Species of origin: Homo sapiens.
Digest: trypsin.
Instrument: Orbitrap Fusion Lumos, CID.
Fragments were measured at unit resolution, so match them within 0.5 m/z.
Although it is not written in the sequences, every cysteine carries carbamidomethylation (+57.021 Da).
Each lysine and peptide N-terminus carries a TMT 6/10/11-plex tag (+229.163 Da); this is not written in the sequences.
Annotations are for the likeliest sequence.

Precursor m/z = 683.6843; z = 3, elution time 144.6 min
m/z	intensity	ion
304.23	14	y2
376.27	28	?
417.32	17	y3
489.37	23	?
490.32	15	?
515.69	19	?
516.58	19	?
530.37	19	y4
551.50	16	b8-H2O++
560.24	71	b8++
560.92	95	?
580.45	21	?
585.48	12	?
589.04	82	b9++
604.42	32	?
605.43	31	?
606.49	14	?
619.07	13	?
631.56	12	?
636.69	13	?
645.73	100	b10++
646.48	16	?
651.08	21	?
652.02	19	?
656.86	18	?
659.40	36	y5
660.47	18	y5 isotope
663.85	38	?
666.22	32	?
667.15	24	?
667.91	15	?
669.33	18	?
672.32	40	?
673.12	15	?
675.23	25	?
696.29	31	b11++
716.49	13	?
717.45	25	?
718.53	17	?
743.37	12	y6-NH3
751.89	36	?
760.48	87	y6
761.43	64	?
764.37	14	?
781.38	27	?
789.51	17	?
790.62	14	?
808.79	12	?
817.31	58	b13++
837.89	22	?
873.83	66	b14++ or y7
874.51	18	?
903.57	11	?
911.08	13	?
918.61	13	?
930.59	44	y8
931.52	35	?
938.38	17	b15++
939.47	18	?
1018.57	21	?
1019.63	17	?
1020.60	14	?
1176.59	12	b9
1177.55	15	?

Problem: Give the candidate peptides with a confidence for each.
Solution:
1. M(+15.99)ELEADNAGITEILER (0.99)

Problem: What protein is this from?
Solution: Inhibitor of growth protein 3 (ING3, Q9NXR8), residues 106 to 121.

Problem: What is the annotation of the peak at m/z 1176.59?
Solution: The ion b9 gives the peak at m/z 1176.59; it corresponds to the first 9 residues (MELEADNAG), charge 1+.

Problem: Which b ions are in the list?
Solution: b8, b9, b10, b11, b13 and b15.

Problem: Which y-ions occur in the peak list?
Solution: y2, y3, y4, y5, y6 and y8.